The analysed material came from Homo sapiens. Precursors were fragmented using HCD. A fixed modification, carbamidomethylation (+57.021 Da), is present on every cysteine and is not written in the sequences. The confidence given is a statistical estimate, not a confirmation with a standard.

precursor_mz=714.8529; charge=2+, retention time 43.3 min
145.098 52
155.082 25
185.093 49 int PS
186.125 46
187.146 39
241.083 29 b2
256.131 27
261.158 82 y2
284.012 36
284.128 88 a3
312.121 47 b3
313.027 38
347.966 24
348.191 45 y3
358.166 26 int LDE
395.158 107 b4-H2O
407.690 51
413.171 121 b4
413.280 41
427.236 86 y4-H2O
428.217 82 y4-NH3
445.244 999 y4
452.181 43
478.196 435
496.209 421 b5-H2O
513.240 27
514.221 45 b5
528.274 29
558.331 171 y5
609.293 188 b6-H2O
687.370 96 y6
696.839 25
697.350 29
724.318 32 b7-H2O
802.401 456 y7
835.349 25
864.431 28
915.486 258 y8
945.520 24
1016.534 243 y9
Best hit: [-17.0265]-QEATTLDELPSNK - high, 99%
Monoisotopic mass: 1427.6780 Da; Mass error: +9.3 ppm; Backbone bonds with an ion: 10 of 12; From protein: Chaperone Ric-8B (RIC8B, Q9NVN3); Protein's organism: Homo sapiens; Neutral mass: 1427.691 Da; Residues the ladder does not order: Q1-E2, N12-K13